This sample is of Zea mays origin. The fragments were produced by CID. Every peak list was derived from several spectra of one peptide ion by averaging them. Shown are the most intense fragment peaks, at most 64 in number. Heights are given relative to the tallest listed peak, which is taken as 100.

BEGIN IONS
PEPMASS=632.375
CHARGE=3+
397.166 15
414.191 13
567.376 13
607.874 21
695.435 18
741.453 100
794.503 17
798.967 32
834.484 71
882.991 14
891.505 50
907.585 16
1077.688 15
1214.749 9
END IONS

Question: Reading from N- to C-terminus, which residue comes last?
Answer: The residue is lysine (K).

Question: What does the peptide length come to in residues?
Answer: 18 residues.

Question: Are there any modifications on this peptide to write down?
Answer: No modifications to list.

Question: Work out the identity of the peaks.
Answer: 397.166: b4-NH3 | 414.191: b4 | 567.376: y5 | 607.874: y11 2+ | 695.435: y6 | 741.453: y14 2+ | 794.503: y7 | 798.967: y15 2+ | 834.484: y16 2+ | 882.991: y17-NH3 2+ | 891.505: y17 2+ | 907.585: y8 | 1077.688: y10 | 1214.749: y11

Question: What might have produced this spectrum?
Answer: LNADPAVHGILVQLPLPK
P(correct): 0.99

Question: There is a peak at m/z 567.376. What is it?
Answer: Ion: y5. m/z: 567.376. Corresponds to the last 5 residues (LPLPK), charge 1+.

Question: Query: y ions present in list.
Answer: y5, y6, y7, y8, y10, y11, y14, y15, y16 and y17.

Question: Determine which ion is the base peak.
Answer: m/z 741.453: y14 2+, the last 14 residues (PAVHGILVQLPLPK), charge 2+.